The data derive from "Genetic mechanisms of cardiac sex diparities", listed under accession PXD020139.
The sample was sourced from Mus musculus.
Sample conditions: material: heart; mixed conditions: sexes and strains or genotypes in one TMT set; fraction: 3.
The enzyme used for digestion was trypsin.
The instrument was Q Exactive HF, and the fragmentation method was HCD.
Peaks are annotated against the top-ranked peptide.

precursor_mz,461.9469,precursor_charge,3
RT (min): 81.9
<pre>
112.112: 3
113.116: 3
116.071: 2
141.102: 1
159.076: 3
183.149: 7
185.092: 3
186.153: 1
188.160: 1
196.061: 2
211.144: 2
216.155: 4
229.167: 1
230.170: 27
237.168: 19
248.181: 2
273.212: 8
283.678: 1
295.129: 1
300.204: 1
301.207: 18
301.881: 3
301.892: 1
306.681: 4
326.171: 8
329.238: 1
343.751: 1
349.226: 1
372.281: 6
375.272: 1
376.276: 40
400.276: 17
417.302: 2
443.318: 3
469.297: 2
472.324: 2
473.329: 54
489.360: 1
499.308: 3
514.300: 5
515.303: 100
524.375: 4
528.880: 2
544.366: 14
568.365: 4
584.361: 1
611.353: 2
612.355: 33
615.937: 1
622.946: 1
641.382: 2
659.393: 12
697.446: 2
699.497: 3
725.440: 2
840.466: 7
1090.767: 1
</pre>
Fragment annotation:
376.276 → y_1
473.329 → y_2
237.168 → y_2^2
544.366 → y_3
659.393 → y_4
301.207 → b_1
400.276 → b_2
515.303 → b_3
612.355 → b_4
725.440 → b_5
840.466 → b_6
641.382 → y_4-H2O
273.212 → a_1
372.281 → a_2
584.361 → a_4
697.446 → a_5
183.149 → int(PI-CO)
211.144 → int(PI)
326.171 → int(DPI)
230.170 → intact tag
Interpretation: (tmt)-AVDPIDAPK(tmt), probability 99%
Calculated monoisotopic mass: 1382.8175 Da
Mass error: +1.0 ppm
Backbone bonds with an ion: 8 of 8
Protein's organism: Mus musculus
Precursor neutral mass: 1382.819 Da
Order not shown by the fragments: none